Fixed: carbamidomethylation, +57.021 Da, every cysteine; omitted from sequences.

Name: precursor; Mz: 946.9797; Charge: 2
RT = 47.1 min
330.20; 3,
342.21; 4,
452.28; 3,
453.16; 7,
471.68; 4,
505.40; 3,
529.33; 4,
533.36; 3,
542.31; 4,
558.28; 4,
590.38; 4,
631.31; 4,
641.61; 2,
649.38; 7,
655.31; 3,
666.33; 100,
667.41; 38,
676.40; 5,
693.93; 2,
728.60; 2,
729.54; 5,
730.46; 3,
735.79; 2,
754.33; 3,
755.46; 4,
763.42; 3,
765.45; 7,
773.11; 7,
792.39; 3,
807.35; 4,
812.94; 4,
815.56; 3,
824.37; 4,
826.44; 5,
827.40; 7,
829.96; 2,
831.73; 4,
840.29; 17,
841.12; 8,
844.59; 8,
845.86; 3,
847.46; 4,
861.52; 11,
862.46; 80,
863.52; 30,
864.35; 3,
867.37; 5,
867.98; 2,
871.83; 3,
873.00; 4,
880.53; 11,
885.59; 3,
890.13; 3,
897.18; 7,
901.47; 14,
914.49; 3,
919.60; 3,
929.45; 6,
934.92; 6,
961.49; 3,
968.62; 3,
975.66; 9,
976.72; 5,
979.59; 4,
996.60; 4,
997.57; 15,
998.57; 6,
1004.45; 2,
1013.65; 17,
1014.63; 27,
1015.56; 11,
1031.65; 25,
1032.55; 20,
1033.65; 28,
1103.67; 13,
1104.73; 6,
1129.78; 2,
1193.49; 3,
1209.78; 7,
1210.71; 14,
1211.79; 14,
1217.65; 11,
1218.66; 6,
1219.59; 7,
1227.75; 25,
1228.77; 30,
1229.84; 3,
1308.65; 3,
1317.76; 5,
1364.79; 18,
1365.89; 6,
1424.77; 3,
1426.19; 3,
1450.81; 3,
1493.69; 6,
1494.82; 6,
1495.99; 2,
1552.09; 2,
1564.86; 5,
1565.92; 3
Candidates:
1) TLNAEFNAGLPVPVQHAD (confident)
Modified residues: none
Theoretical neutral mass: 1891.9428 Da
Mass error: +1.1 ppm
Cleavages seen: 12 of 17
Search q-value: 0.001
Source protein: Chorismate mutase, putative (ACA1_069820, L8HDT6)
Precursor neutral mass: 1891.945 Da
Peptide ends: one end was not made by the enzyme
Order not shown by the fragments: T1-L2, A4-E5, P13-Q15, H16-A17
Interpreted peaks: y3 +HAD (342.21); y6 +PVQ (666.33); y7 +V (765.45); y8 +P (862.46); y9 +L (975.66); y11 +AG (1103.67); y12 +N (1217.65); y13 +F (1364.79); y15 +AE (1564.86); y16^2 +N (840.29); b5 (529.33); b6 +F (676.40); b8 +NA (861.52); b10 +GL (1031.65); b12 +PV (1227.75); b17^2 (880.53); y4-H2O (452.28); y6-NH3 (649.38); b9-NH3 (901.47); b10-H2O (1013.65); b12-H2O (1209.78); b12-NH3 (1210.71); y10-H2O or b10-NH3 (1014.63); y6 isotope (667.41); y8 isotope (863.52); y9 isotope (976.72); y11 isotope (1104.73); y12 isotope (1218.66); y13 isotope (1365.89); y15 isotope (1565.92)

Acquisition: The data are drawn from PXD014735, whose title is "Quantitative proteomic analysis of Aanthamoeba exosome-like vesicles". In terms of species, the sample is from Acanthamoeba castellanii. Recorded for this sample: strain: ATCC 30010; material: extracellular vesicles from culture supernatant; medium: PYG medium (proteose peptone yeast extract glucose); extract: exosome-like vesicle protein, trypsin digest, desalted. Protein digestion was performed with trypsin. Fragment spectra were generated by CID and measured on LTQ Orbitrap. Fragment tolerance: 0.5 m/z.